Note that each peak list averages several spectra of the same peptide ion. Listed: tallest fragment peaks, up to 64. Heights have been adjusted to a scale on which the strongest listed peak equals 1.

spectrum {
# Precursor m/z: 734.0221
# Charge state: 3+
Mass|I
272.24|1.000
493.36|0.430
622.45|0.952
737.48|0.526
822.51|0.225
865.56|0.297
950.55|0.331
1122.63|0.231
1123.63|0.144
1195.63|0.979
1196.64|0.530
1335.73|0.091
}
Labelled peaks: 737.48 y6 | 865.56 y7 +Q | 1122.63 y9 +EQ | 493.36 b4 | 622.45 b5 +E | 950.55 b8 +AQE | 1335.73 b11 +QEQ | 1123.63 y9 isotope
Top candidate: HELLEAQEQEQQLAYQDK (prob. 0.90)
Modified residues: none
Calculated monoisotopic mass: 2199.0444 Da
Cleavages seen: 6 of 17
Order taken from the database: H1-L4, A6-E8, E10-Q11, L13-K18

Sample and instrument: organism=Zea mays. Fragmentation was done with HCD. Expect fragment mass errors of up to 0.5 m/z.